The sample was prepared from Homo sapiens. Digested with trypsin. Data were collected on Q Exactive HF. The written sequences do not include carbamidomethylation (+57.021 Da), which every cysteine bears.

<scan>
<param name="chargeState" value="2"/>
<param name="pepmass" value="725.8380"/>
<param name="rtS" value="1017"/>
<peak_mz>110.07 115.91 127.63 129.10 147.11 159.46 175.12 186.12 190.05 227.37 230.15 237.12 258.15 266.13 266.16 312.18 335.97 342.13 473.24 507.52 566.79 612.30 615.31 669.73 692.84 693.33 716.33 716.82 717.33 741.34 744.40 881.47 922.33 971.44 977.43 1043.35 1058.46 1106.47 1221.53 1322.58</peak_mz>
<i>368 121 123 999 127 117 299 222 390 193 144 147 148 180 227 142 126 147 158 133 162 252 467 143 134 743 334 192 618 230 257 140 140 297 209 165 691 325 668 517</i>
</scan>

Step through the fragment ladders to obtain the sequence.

Precursor m/z = 725.8380, charge = 2+, neutral mass = 1449.661 Da.

Take water plus a proton (19.018) as the start and read the y series from the C-terminus:
y1 175.12: +156.10 = R
y2 312.18: +137.06 = H
y4 612.30: +300.12 = a gap, perhaps H + Y, or N + W
y5 741.34: +129.04 = E
y7 971.44: +230.10 = a gap, perhaps E + T, or M + V
y8 1058.46: +87.02 = S
y9 1221.53: +163.07 = Y
y10 1322.58: +101.05 = T
Spacing between the final y ion and MH+: 128.09 = K

That gives KTYS(230.10 Da)E(300.12 Da)HR; these steps do not settle the rest.

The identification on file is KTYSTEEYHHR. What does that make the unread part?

TE weighs 230.090, for the gap of 230.10.
YH weighs 300.122, for the gap of 300.12.
The whole peptide comes to 1449.664 Da, against 1449.661 measured.

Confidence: near certain
Matched peaks: immonium H (110.07); y1 (175.12); b2 (230.15); y2 (312.18); y4 (612.30); precursor-NH3^2 (717.33); y5 (741.34); y7 (971.44); y8 (1058.46); y9 (1221.53); y10 (1322.58)